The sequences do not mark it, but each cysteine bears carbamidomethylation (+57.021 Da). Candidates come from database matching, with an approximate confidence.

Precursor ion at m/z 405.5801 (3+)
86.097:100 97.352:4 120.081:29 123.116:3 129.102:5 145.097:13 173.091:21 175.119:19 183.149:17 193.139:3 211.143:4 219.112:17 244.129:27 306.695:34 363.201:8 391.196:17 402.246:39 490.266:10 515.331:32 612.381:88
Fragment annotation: 175.12 -> y1+ +R, 402.25 -> y3+ +LN, 515.33 -> y4+ +L, 612.38 -> y5+ +P, 306.70 -> y5++, 173.09 -> b2+ +TA, 244.13 -> b3+ +A, 391.20 -> b4+ +F, 490.27 -> b5+ +V, 145.10 -> a2+, 363.20 -> a4+, 183.15 -> int. LP-CO, 211.14 -> int. LP, 219.11 -> int. AF, 86.10 -> imm(L/I), 120.08 -> imm(F)
Match: TAAFVLPLLNR (0.75); or TAAFVLPILNR (0.25)
These differ only by I and L, which have the same mass.

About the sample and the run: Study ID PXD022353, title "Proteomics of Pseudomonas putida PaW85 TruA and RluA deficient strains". The sample is from Pseudomonas putida KT2440. Conditions of this sample: strain: PaW85 (KT2440 isogenic); material: whole cells; genotype: truA deletion; medium: M9 glucose + casamino acids; time: mid-log phase. The enzyme used for digestion was trypsin. Which instrument? LTQ Orbitrap XL.